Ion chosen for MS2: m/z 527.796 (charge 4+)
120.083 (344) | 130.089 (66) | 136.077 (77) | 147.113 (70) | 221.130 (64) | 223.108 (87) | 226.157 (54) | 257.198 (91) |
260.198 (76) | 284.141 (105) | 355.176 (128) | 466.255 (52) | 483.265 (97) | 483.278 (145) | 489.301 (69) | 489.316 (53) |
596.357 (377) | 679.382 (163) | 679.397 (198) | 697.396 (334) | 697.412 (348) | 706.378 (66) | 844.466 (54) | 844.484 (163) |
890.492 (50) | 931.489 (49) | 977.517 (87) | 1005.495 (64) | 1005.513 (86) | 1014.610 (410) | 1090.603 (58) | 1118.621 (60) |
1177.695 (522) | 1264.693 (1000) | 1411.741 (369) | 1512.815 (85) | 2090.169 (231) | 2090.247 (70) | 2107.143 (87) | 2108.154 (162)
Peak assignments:
147.11  y1 +K
260.20  y2 +L
489.30  y5 +ASA
1014.61  y10
1264.69  y12 +SY
706.38  y13²⁺ +F
1512.82  y14 +T
226.16  b2 +KP
483.27  b4 +WA
596.36  b5 +L
697.40  b6 +T
844.47  b7 +F
931.49  b8 +S
466.26  b8²⁺
679.40  b6-H2O
2108.15  precursor
284.14  internal-PW
355.18  internal-PWA
120.08  F immonium
136.08  Y immonium
ID: KPWALTFSYGRALQASALK
Assignment confidence: firm, 99%
Modified residues: none
Elemental formula: C99H154N26O25
Monoisotopic mass: 2107.1578 Da
Share of listed intensity explained: 57%
Bonds covered: 10 of 18
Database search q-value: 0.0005
Protein's organism: Homo sapiens
Stretches of unproven order: K1-P2, W3-A4, G10-Q14, A15-A17

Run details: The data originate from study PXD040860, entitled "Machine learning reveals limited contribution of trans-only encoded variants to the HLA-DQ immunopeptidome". organism=Homo sapiens. Sample details: run type: fraction series; strain: IHW09090; material: HLA-homozygous B lymphoblastoid cells; medium: RPMI with 15% fetal bovine serum and sodium pyruvate; extract: HLA-DQ-bound peptides (SPVL3 antibody affinity eluate); fraction: RP-HPLC fraction 24. No protease step here; the peptides were measured undigested. Spectra from TripleTOF 5600.